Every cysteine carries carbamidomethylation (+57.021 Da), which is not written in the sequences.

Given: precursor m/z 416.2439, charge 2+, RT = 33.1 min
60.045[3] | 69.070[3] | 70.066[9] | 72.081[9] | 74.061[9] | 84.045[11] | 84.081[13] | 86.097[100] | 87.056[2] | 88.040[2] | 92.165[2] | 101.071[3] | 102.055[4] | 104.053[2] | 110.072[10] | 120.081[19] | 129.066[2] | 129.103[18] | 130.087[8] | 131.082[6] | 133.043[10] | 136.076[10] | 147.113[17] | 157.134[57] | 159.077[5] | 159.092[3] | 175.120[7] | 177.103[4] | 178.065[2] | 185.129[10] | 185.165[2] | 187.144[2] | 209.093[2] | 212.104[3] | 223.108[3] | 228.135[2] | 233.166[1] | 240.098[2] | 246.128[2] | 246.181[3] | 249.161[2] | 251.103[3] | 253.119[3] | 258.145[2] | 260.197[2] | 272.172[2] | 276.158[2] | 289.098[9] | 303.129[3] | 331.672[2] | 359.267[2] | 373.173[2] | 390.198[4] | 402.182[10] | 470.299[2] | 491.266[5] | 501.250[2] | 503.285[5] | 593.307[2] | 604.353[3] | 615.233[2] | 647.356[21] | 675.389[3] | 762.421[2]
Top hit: AICQLVK
Est. probability: 70%
Next best: something unlisted 30%
Neutral mass: 830.473 Da
Explained peaks: y1 (147.11), y2 (246.18), y3 (359.27), y5 (647.36), b2 (185.13), y1-H2O (129.10), y1-NH3 (130.09), y4-NH3 (470.30), a2 (157.13), CQ internal (289.10), ICQ internal (402.18), CQLV internal (501.25), immonium V (72.08), immonium Q-NH3 (84.05), immonium K-NH3 (84.08), immonium L/I (86.10), immonium Q (101.07), immonium C(cam) (133.04)
Likely interfering peptide: ASALACLK/2 at m/z 417.23, with b2 (159.08), y2 (260.20), y4 (491.27), y5 (604.35), y6 (675.39), y7 (762.42)

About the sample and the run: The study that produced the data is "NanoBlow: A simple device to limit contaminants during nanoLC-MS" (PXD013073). Organism(s): Mus musculus. Whole mouse brain lysed in SDC, reduced/alkylated, trypsin digested, HLB-SPE cleanup; Easy-nLC 1000 with 7 cm C18-AQ column, 12 or 120 min gradients, Q Exactive positive mode, top-15 DDA HCD. Digestion enzyme: trypsin. Acquired on Q Exactive with HCD.